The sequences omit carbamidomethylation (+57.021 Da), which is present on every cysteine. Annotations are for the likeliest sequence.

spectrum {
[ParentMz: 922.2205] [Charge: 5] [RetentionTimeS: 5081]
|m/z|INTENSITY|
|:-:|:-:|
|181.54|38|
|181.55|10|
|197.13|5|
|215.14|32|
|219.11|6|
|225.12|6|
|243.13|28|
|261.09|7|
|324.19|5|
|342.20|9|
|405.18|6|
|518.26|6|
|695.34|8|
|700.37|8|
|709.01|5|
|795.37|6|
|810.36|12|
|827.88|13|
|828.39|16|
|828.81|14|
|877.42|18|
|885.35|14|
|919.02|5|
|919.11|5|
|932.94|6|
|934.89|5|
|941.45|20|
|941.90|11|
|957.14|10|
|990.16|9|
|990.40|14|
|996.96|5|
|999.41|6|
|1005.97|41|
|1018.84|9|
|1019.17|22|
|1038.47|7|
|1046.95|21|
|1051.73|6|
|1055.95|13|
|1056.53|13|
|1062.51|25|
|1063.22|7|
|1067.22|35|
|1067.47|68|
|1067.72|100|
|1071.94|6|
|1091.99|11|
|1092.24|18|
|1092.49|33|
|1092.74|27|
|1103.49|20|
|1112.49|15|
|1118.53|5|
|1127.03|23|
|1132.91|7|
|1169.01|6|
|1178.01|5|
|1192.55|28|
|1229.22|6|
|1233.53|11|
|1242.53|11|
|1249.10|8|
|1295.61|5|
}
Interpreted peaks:
| m/z | ion |
|---|---|
| 695.34 | y6 |
| 810.36 | y7 +D |
| 1038.47 | y9 +DI |
| 1295.61 | y11 +EK |
| 827.88 | y14(2+) +DML |
| 877.42 | y15(2+) +V |
| 941.45 | y16(2+) +Q |
| 1005.97 | y17(2+) +E |
| 1062.51 | y18(2+) +I |
| 1127.03 | y19(2+) +E |
| 1192.55 | y20(2+) +M |
| 795.37 | y20(3+) |
| 1249.10 | y21(2+) +L |
| 243.13 | b2 +EI |
| 342.20 | b3 +V |
| 941.90 | b16(2+) |
| 999.41 | b17(2+) +D |
| 1055.95 | b18(2+) +L |
| 1112.49 | b19(2+) +L |
| 1178.01 | b20(2+) +M |
| 1242.53 | b21(2+) +E |
| 932.94 | y16-NH3(2+) |
| 996.96 | y17-H2O(2+) |
| 1118.53 | y19-NH3(2+) |
| 225.12 | b2-H2O |
| 324.19 | b3-H2O |
| 990.40 | b17-H2O(2+) |
| 1046.95 | b18-H2O(2+) |
| 1103.49 | b19-H2O(2+) |
| 1169.01 | b20-H2O(2+) |
| 1233.53 | b21-H2O(2+) |
| 215.14 | a2 |
| 197.13 | internal-VP |
| 261.09 | internal-ME |
| 828.39 | y14(2+) 13C |
Suggested sequence: EIVPYNM[Oxidation]AHNAEHEACDLLMEIEQVDMLEKDIDENAYAK
Probability correct: 0.90
Mods: oxidation on M7
Calculated monoisotopic mass: 4606.0648 Da
Precursor mass error: +0.3 ppm
Share of listed intensity explained: 48%
Bonds covered: 16 of 38
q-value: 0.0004

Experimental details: Taxonomy: Homo sapiens. Conditions of this sample: strain: HCT116; material: cells; genotype: RPN11 biotin-TEV tagged knock-in; treatment: in situ SDA UV crosslinking. The digest was prepared with trypsin. Spectrometer: Orbitrap Eclipse.